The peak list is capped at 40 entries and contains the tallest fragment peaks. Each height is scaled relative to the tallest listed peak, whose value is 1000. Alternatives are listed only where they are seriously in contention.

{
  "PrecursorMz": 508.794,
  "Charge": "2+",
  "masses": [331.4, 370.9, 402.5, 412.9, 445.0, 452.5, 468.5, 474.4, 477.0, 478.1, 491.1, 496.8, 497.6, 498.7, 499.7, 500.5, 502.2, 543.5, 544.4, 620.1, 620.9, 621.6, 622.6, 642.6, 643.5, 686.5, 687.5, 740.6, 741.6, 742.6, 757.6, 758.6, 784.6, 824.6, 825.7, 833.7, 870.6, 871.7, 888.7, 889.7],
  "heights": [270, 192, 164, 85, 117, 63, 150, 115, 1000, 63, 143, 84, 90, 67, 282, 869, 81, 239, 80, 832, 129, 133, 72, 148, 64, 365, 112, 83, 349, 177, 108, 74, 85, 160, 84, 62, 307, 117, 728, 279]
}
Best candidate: KM(+15.99)VVPDALK [0.99]
Mods: oxidation on M2; Molecular formula: C45H81N11O13S; Intensity explained: 40%; Bond coverage: 7 of 8; Taxon: Selaginella moellendorffii; Precursor neutral mass: 1015.573 Da
Assignments: 331.4 y3, 445.0 y8(2+), 474.4 b4, 543.5 y5, 544.4 y5 M+1, 642.6 y6, 643.5 y6 M+1, 686.5 b6, 687.5 b6 M+1, 741.6 y7, 742.6 y7 M+1, 757.6 b7, 870.6 b8, 888.7 y8, 889.7 y8 M+1

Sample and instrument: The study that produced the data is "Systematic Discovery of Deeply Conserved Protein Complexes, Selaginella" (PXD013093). The sample under study is from Selaginella moellendorffii. Conditions of this sample: run type: fraction series; material: green tissue; extract: native protein extract, size exclusion chromatography; fraction: SEC fraction 06. enzyme=trypsin. MS/MS acquired on Orbitrap Fusion Lumos. The fragment scans are low resolution (about ±0.5 m/z).